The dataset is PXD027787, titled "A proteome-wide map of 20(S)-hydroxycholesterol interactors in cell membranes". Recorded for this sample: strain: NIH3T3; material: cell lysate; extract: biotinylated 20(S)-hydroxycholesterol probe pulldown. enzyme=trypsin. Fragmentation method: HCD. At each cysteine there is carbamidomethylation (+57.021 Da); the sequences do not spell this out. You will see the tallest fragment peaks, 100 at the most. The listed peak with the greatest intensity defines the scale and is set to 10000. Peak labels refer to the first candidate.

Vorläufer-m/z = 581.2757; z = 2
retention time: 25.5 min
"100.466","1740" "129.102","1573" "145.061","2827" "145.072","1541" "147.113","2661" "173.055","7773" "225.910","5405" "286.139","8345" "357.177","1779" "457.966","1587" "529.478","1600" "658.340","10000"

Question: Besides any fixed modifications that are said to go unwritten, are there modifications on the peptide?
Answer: Yes, carbamylation on the N-terminus and oxidation on M4.

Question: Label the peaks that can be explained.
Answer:
m/z 147.113: y1
m/z 658.340: y6
m/z 173.055: b1
m/z 286.139: b2
m/z 357.177: b3
m/z 129.102: y1-H2O
m/z 145.061: a1

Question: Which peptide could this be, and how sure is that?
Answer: [Carbamyl]-ELAM[Oxidation]PGEDLK
Conf.: 90%
Not ruled out: nothing close

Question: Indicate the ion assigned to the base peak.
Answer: It is y6 at m/z 658.340: the last 6 residues (PGEDLK), charge 1+.